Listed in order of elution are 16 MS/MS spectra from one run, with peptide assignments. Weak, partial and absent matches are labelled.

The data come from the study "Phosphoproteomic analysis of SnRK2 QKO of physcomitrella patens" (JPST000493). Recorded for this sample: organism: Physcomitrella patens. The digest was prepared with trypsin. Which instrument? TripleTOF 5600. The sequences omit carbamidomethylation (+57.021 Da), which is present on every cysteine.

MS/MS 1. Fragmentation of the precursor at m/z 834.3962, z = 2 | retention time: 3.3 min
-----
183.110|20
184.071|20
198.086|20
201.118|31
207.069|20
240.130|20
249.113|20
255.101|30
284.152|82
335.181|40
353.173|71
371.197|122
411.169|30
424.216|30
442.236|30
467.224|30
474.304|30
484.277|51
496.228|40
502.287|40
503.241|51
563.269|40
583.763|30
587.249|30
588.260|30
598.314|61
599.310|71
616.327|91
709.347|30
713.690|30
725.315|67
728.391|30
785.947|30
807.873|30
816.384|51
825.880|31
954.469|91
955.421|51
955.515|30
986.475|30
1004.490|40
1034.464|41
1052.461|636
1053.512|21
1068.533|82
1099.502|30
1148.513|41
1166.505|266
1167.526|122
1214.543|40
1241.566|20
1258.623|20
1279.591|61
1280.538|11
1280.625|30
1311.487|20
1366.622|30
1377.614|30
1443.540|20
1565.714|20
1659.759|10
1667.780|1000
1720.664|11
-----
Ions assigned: 411.169 = y3, 725.315 = y6, 955.421 = y8, 1052.461 = y9, 1166.505 = y10, 583.763 = y10(2+), 1279.591 = y11, 1366.622 = y12, 502.287 = b5, 616.327 = b6, 728.391 = y7-H3PO4, 1034.464 = y9-H2O, 1068.533 = y10-H3PO4, 1148.513 = y10-H2O, 183.110 = b2-H2O, 371.197 = b4-H2O, 484.277 = b5-H2O, 598.314 = b6-H2O, 599.310 = b6-NH3, 825.880 = precursor-NH3(2+), 1667.780 = precursor
Match: ISTSINPETSVQS[Phospho]PK
Assignment confidence: highly likely

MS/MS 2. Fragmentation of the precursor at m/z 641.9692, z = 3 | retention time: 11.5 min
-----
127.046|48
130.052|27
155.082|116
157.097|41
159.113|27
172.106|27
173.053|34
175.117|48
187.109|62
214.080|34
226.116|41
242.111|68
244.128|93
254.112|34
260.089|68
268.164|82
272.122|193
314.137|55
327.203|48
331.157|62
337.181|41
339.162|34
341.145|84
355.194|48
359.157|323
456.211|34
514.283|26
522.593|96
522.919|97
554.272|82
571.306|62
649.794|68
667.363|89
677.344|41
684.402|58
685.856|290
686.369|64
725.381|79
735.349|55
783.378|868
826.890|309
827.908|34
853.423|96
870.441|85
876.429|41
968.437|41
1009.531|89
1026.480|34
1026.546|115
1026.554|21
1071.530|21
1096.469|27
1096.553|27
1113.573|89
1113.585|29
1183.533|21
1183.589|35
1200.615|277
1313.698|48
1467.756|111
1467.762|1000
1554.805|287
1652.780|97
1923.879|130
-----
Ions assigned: 175.117 = y1, 968.437 = y8, 649.794 = y12(2+), 783.378 = y15(2+), 1652.780 = y16, 826.890 = y16(2+), 876.429 = y17(2+), 173.053 = b2, 272.122 = b3, 359.157 = b4, 456.211 = b5, 514.283 = y4-H3PO4, 571.306 = y5-H3PO4, 684.402 = y6-H3PO4, 870.441 = y8-H3PO4, 1026.546 = y10-H3PO4, 1113.573 = y11-H3PO4, 1200.615 = y12-H3PO4, 1313.698 = y13-H3PO4, 685.856 = y14-H3PO4(2+), 1467.762 = y15-H3PO4, 1554.805 = y16-H3PO4, 254.112 = b3-H2O, 341.145 = b4-H2O, 244.128 = a3, 155.082 = PG internal, 157.097 = GV internal, 159.113 = VS-CO internal, 187.109 = VS internal, 268.164 = PGL internal
Match: GDVSPGLSSGVGELGS[Phospho]NRR
Assignment confidence: almost certain

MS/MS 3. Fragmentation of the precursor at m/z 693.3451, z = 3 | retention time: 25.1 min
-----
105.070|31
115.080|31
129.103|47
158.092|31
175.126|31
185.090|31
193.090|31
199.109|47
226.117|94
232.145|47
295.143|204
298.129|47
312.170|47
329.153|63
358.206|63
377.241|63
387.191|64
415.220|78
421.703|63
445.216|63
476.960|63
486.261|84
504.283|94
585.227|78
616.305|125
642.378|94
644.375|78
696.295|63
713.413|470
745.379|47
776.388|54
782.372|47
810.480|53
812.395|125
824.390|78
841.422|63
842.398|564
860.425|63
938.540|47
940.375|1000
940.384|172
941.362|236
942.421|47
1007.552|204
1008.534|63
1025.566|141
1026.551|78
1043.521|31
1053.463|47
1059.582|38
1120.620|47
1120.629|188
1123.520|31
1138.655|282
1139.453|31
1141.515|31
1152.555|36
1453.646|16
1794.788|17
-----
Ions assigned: 232.145 = y2, 940.375 = y8, 1053.463 = y9, 642.378 = b6, 713.413 = b7, 810.480 = b8, 938.540 = b9, 1025.566 = b10, 1138.655 = b11, 158.092 = y1-NH3, 616.305 = y6-H3PO4, 842.398 = y8-H3PO4, 421.703 = y8-H3PO4(2+), 1007.552 = b10-H2O, 1008.534 = b10-NH3, 504.283 = b10-H2O(2+), 1120.629 = b11-H2O, 415.220 = VSEV internal
Match: KVSEVVAPQSIPEEVS[Phospho]SGR
Assignment confidence: about even
Alternatives: KVSEVVAPQSIPEEVSS[Phospho]GR [about even]
The peaks do not settle the modification site.

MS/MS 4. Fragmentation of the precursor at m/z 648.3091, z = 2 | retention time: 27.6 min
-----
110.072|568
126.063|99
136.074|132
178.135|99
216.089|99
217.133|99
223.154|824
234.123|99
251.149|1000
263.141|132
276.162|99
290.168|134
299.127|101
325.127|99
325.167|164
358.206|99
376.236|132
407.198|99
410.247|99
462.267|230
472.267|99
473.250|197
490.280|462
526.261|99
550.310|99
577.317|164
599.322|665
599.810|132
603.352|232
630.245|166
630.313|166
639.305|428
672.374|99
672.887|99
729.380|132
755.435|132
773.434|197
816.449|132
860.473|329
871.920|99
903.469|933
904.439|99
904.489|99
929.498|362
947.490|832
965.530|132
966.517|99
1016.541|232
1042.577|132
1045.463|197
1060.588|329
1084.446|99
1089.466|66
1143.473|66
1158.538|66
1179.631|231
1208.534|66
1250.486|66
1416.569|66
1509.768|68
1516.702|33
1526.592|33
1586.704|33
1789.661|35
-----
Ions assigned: 490.280 = y4, 603.352 = y5, 1045.463 = y9, 1158.538 = y10, 251.149 = b2, 526.261 = b5, 472.267 = y4-H2O, 473.250 = y4-NH3, 672.374 = y6-H3PO4, 773.434 = y7-H3PO4, 860.473 = y8-H3PO4, 947.490 = y9-H3PO4, 1060.588 = y10-H3PO4, 407.198 = b4-H2O, 223.154 = a2, 599.322 = precursor-H3PO4(2+), 639.305 = precursor-H2O(2+), 110.072 = immonium H
Match: HLSSTS[Phospho]LPFAR
Assignment confidence: highly likely

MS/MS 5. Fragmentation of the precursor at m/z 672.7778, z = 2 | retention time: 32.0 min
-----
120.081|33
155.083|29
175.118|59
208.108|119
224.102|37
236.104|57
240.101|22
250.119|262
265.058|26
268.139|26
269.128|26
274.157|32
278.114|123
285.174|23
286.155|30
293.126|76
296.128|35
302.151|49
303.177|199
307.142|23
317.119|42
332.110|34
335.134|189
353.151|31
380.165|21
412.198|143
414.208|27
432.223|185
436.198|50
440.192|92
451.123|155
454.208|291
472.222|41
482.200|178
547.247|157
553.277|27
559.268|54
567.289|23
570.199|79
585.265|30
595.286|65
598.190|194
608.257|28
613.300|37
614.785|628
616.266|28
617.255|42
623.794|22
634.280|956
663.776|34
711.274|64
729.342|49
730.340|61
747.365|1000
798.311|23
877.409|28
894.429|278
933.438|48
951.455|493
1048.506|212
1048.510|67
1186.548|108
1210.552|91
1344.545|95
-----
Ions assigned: 175.118 = y1, 303.177 = y2, 432.223 = y3, 547.247 = y4, 634.280 = y5, 747.365 = y6, 894.429 = y7, 951.455 = y8, 1048.506 = y9, 608.257 = y10(2+), 451.123 = b4, 598.190 = b5, 711.274 = b6, 798.311 = b7, 286.155 = y2-NH3, 414.208 = y3-H2O, 616.266 = y5-H2O, 617.255 = y5-NH3, 730.340 = y6-NH3, 877.409 = y7-NH3, 933.438 = y8-H2O, 559.268 = y10-H3PO4(2+), 296.128 = b3-H3PO4, 613.300 = b6-H3PO4, 570.199 = a5, 623.794 = precursor-H3PO4(2+), 663.776 = precursor-H2O(2+), 1344.545 = precursor, 155.083 = PG internal, 265.058 = S[Phospho]P internal, 302.151 = PGF internal, 332.110 = SDE internal, 120.081 = immonium F
Match: [Acetyl]-SS[Phospho]PGFLSDEQR
Assignment confidence: almost certain

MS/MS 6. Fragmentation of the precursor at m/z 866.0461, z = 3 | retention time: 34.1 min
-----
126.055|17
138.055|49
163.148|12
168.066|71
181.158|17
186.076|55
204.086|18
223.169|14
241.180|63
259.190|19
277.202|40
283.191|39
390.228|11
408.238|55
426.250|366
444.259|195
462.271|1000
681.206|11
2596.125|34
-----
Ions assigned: 204.086 = y3-H2O(2+), 2596.125 = precursor
Match: RVDNGETISDTEGEFEHSAPT[Phospho]PK
Assignment confidence: less likely
Alternatives: RVDNGETISDTEGEFEHS[Phospho]APTPK [less likely]; RVDNGETIS[Phospho]DTEGEFEHSAPTPK [less likely]
The peaks do not settle the modification site.

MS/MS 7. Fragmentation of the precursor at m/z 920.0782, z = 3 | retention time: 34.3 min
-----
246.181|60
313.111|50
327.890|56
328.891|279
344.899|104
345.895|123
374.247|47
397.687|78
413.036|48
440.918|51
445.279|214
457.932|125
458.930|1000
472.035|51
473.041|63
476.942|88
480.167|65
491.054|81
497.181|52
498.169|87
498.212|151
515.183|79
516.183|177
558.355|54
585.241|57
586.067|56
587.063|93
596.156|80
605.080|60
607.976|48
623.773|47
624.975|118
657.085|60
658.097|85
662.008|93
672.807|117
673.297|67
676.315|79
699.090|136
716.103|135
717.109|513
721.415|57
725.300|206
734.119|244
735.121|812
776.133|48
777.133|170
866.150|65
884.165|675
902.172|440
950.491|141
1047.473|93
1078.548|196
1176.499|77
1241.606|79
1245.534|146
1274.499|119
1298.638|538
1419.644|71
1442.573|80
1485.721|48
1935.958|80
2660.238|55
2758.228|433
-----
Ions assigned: 246.181 = y2, 445.279 = y4, 558.355 = y5, 721.415 = y6, 950.491 = y8, 1078.548 = y9, 1241.606 = y10, 1298.638 = y11, 1935.958 = y17, 498.212 = b5, 585.241 = b6, 1274.499 = b12, 725.300 = b8-H3PO4, 1047.473 = b11-H3PO4, 1176.499 = b12-H3PO4, 1442.573 = b14-H2O, 1419.644 = b15-H3PO4
Match: HAM[Oxidation]AASAS[Phospho]PPQESVGYQNDYIAQVK
Assignment confidence: almost certain

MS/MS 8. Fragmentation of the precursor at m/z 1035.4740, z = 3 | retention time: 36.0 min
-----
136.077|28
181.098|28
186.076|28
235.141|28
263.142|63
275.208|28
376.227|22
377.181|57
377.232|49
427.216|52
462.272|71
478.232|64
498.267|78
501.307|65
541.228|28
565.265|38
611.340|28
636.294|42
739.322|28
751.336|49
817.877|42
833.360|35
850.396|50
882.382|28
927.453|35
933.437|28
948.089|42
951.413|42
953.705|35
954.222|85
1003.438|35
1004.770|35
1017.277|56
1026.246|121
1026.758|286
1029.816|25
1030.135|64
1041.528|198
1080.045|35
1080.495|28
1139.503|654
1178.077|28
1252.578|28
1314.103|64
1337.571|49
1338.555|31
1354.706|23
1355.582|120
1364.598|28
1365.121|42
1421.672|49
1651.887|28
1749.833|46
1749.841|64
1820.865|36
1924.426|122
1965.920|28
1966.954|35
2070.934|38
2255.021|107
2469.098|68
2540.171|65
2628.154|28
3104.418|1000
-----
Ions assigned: 275.208 = y2, 501.307 = y4, 1139.503 = y10, 1252.578 = y11, 1749.833 = y16, 1820.865 = y17, 2255.021 = y21, 2469.098 = y23, 2540.171 = y24, 1314.103 = y25(2+), 1364.598 = y26(2+), 263.142 = b2, 377.181 = b3, 478.232 = b4, 565.265 = b5, 636.294 = b6, 751.336 = b7, 850.396 = b8, 1355.582 = b13, 1965.920 = b19, 1041.528 = y10-H3PO4, 1354.706 = y13-H3PO4, 817.877 = y15-H2O(2+), 833.360 = b8-NH3, 933.437 = b9-H2O, 1337.571 = b13-H2O, 1338.555 = b13-NH3, 235.141 = a2, 1029.816 = precursor-NH3(3+), 3104.418 = precursor, 611.340 = PTVEAI internal, 136.077 = immonium Y
Match: VYNTSADVTM[Oxidation]DAAPTVEAIPSTDAS[Phospho]PEKK
Assignment confidence: more likely than not
Alternatives: VYNTSADVTM[Oxidation]DAAPTVEAIPS[Phospho]TDASPEKK [less likely]; VYNTSADVTM[Oxidation]DAAPTVEAIPST[Phospho]DASPEKK [less likely]
The peaks do not settle the modification site.

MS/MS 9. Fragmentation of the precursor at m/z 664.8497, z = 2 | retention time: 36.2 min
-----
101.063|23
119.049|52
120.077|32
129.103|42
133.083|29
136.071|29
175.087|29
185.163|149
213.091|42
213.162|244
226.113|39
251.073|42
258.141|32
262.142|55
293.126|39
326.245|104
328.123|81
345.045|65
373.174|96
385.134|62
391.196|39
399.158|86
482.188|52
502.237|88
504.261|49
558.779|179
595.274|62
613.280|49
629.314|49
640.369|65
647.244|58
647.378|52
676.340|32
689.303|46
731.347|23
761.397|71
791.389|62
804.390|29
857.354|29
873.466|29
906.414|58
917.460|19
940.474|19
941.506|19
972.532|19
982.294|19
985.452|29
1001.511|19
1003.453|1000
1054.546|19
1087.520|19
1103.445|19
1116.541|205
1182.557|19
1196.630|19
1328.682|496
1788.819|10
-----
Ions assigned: 262.142 = y2, 504.261 = y4, 676.340 = y6, 791.389 = y7, 906.414 = y8, 1003.453 = y9, 502.237 = y9(2+), 1116.541 = y10, 558.779 = y10(2+), 213.162 = b2, 326.245 = b3, 129.103 = y1-H2O, 373.174 = y3-H2O, 985.452 = y9-H2O, 185.163 = a2, 213.091 = PD internal
Match: LVLPDDATIEDK
Assignment confidence: almost certain

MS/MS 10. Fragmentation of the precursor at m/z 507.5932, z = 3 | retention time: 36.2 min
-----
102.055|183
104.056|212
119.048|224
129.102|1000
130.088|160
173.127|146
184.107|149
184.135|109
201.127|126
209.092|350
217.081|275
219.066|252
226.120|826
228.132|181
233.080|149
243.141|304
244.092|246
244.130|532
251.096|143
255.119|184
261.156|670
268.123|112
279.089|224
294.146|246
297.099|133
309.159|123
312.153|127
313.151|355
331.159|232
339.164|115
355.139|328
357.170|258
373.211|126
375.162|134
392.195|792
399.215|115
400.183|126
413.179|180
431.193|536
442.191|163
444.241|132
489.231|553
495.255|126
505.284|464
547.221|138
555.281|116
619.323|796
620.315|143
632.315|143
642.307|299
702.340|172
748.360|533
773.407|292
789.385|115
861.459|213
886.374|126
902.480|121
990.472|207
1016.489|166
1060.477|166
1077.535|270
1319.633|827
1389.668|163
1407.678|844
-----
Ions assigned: 261.156 = y2, 392.195 = y3, 505.284 = y4, 619.323 = y5, 748.360 = y6, 861.459 = y7, 1077.535 = y9, 1407.678 = y12, 201.127 = b2, 444.241 = b4, 773.407 = b7, 1016.489 = b9, 129.102 = y1-H2O, 130.088 = y1-NH3, 244.130 = y2-NH3, 1389.668 = y12-H2O, 642.307 = b6-H2O, 173.127 = a2, 313.151 = SDK-H2O internal, 331.159 = SDK internal, 102.055 = immonium E
Match: LSDKSELENLMNK
Assignment confidence: almost certain

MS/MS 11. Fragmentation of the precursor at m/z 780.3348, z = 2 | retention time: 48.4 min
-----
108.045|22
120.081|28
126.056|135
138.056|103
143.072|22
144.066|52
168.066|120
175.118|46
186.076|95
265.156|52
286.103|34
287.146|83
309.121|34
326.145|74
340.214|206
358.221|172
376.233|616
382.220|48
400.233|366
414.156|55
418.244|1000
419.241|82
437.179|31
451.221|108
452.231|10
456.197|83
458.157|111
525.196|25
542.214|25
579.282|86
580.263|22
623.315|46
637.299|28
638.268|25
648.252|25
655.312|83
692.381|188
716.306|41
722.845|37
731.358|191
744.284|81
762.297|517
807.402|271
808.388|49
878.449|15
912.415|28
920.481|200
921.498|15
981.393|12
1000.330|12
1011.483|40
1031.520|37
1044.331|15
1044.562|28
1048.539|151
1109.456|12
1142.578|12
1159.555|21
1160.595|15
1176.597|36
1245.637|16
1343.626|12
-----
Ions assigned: 175.118 = y1, 451.221 = y3, 579.282 = y4, 692.381 = y5, 807.402 = y6, 920.481 = y7, 1048.539 = y8, 1176.597 = y9, 981.393 = b8, 1109.456 = b9, 452.231 = y7-NH3(2+), 1031.520 = y8-NH3, 1159.555 = y9-NH3, 1245.637 = y10-H3PO4, 623.315 = y10-H3PO4(2+), 286.103 = b3-H3PO4, 414.156 = b4-H3PO4, 542.214 = b5-H3PO4, 655.312 = b6-H3PO4, 1011.483 = b9-H3PO4, 731.358 = precursor-H3PO4(2+), 120.081 = immonium F
Match: SES[Phospho]QQLDLQFER
Assignment confidence: more likely than not
Alternatives: S[Phospho]ESQQLDLQFER [less likely]
The peaks do not settle the modification site.

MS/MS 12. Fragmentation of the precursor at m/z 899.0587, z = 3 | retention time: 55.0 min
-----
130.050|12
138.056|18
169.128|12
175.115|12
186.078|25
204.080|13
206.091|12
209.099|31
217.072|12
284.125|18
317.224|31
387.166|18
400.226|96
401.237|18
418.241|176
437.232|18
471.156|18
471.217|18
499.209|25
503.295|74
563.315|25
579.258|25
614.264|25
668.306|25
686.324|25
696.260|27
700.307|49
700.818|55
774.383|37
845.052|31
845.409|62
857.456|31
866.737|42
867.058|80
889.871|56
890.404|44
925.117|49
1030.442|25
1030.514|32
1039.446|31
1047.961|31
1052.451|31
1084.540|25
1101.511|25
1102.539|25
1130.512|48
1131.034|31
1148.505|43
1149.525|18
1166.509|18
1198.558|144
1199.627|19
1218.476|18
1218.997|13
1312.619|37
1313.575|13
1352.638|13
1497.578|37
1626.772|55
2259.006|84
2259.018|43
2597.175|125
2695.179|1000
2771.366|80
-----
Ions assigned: 317.224 = y3, 503.295 = y4, 1101.511 = y10, 1198.558 = y11, 1312.619 = y12, 1148.505 = y21(2+), 774.383 = b8, 1497.578 = b14, 1039.446 = b20(2+), 1218.476 = b23(2+), 700.307 = b14-H3PO4(2+), 1047.961 = b21-H3PO4(2+)
Match: RGADGGFIM[Oxidation]SAS[Phospho]HNPAGPEEDWGIK
Assignment confidence: about even
Alternatives: RGADGGFIM[Oxidation]S[Phospho]ASHNPAGPEEDWGIK [about even]
The peaks do not settle the modification site.

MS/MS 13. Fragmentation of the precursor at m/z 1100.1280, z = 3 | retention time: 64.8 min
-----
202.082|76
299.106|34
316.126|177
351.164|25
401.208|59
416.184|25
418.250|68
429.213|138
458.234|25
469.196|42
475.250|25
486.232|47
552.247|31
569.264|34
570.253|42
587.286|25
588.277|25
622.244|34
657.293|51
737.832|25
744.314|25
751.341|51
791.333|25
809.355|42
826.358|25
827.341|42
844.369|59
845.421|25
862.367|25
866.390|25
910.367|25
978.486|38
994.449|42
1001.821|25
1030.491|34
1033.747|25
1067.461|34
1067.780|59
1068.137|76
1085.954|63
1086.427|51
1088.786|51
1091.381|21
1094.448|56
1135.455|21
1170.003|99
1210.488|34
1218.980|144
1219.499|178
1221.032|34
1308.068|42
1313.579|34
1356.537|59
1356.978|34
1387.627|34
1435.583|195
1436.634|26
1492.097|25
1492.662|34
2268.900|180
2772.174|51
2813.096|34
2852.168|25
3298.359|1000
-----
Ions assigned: 475.250 = y3, 751.341 = y5, 978.486 = y7, 1086.427 = y17(2+), 2268.900 = y18, 1218.980 = y20(2+), 1356.537 = y23(2+), 2813.096 = y24, 1435.583 = y25(2+), 1492.097 = y26(2+), 202.082 = b2, 316.126 = b3, 429.213 = b4, 486.232 = b5, 587.286 = b6, 1030.491 = b11, 1085.954 = y18-H3PO4(2+), 1170.003 = y20-H3PO4(2+), 1210.488 = y20-NH3(2+), 2772.174 = y25-H3PO4, 2852.168 = y25-H2O, 469.196 = b5-NH3, 569.264 = b6-H2O, 570.253 = b6-NH3, 657.293 = b7-NH3, 744.314 = b8-NH3, 844.369 = b9-H2O, 458.234 = a5, 1067.461 = precursor-H3PO4(3+), 1094.448 = precursor-NH3(3+), 3298.359 = precursor
Match: SNNIGTSSTPAPYM[Oxidation]EGNS[Phospho]DDVSLNFEHYR
Assignment confidence: about even
Alternatives: SNNIGTSSTPAPYM[Oxidation]EGNSDDVS[Phospho]LNFEHYR [about even]
The peaks do not settle the modification site.

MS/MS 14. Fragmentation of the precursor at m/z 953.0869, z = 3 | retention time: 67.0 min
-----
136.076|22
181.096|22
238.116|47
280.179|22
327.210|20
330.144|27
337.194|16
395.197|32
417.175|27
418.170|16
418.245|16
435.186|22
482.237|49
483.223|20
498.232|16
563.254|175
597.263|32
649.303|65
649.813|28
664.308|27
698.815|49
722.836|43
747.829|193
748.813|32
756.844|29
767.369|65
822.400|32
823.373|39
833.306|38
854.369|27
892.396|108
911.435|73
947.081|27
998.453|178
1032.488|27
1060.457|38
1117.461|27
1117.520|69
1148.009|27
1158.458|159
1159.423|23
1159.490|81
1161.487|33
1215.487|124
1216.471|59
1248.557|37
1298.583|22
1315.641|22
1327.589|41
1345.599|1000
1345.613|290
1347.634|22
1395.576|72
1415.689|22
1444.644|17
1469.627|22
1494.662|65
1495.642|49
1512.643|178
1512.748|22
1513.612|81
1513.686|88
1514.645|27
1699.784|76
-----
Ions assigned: 395.197 = y3, 482.237 = y4, 597.263 = y5, 767.369 = y7, 911.435 = y9, 998.453 = y10, 1248.557 = y12, 1345.599 = y13, 1444.644 = y14, 722.836 = y14(2+), 1699.784 = y17, 1148.009 = y22(2+), 563.254 = b4, 823.373 = b6, 1158.458 = b9, 1215.487 = b10, 1512.643 = b13, 756.844 = b13(2+), 1327.589 = y13-H2O, 664.308 = y13-H2O(2+), 1315.641 = y25-H3PO4(2+), 892.396 = b7-H3PO4, 1117.520 = b10-H3PO4, 1395.576 = b12-H2O, 1494.662 = b13-H2O, 1495.642 = b13-NH3, 747.829 = b13-H2O(2+), 947.081 = precursor-H2O(3+), 435.186 = PSYS internal, 136.076 = immonium Y
Match: [Acetyl]-SYNRPYS[Phospho]PAGPTVPSYSGSGLDSYGR
Assignment confidence: almost certain

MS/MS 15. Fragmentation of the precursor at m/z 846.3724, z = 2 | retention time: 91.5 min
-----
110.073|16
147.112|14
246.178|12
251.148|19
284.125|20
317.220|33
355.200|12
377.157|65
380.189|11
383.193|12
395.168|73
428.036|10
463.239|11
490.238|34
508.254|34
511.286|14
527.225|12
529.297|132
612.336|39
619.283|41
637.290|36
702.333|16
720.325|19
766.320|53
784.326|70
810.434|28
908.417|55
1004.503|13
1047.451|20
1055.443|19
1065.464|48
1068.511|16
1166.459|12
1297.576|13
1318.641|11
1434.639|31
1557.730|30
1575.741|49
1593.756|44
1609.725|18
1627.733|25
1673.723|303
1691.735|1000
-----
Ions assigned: 147.112 = y1, 246.178 = y2, 317.220 = y3, 529.297 = y5, 908.417 = y8, 1055.443 = y9, 1297.576 = y11, 1434.639 = y12, 395.168 = b3, 508.254 = b4, 637.290 = b5, 784.326 = b6, 511.286 = y5-H2O, 612.336 = y6-H3PO4, 810.434 = y8-H3PO4, 1166.459 = y10-H2O, 377.157 = b3-H2O, 490.238 = b4-H2O, 619.283 = b5-H2O, 766.320 = b6-H2O, 1065.464 = b9-H3PO4, 1691.735 = precursor, 284.125 = PDA internal, 383.193 = PDAV internal, 527.225 = HLEM[Oxidation] internal, 110.073 = immonium H
Match: EQHLEM[Oxidation]PTT[Phospho]PDAVK
Assignment confidence: highly likely
Alternatives: EQHLEM[Oxidation]PT[Phospho]TPDAVK [less likely]
The peaks do not settle the modification site.

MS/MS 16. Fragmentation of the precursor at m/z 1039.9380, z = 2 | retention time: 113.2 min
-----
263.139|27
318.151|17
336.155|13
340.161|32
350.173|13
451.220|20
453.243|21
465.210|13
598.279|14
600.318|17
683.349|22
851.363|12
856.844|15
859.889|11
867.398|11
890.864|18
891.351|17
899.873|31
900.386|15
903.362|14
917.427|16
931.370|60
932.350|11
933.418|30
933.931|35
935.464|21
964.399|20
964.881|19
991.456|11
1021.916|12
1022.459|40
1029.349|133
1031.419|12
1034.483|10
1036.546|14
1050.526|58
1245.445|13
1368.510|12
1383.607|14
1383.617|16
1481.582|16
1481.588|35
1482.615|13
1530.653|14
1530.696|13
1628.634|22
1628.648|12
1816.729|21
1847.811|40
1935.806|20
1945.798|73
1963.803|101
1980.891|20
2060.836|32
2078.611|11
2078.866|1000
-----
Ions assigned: 263.139 = y2, 350.173 = y3, 451.220 = y4, 598.279 = y5, 1050.526 = y9, 1029.349 = b8, 1368.510 = b11, 1481.588 = b12, 1628.648 = b13, 1816.729 = b15, 1963.803 = b16, 935.464 = y8-H2O, 931.370 = b8-H3PO4, 1383.607 = b12-H3PO4, 1530.696 = b13-H3PO4, 856.844 = b14-NH3(2+), 859.889 = b15-H3PO4(2+), 899.873 = b15-H2O(2+), 1945.798 = b16-H2O, 933.418 = b16-H3PO4(2+), 1935.806 = a16, 1031.419 = precursor-NH3(2+), 2078.866 = precursor, 336.155 = FTS internal, 340.161 = PNQ internal, 453.243 = PNQL internal, 600.318 = PNQLF internal
Match: S[Phospho]YSNM[Oxidation]HNVPNQLFTSFP
Assignment confidence: about even
Alternatives: SYS[Phospho]NM[Oxidation]HNVPNQLFTSFP [less likely]
The peaks do not settle the modification site.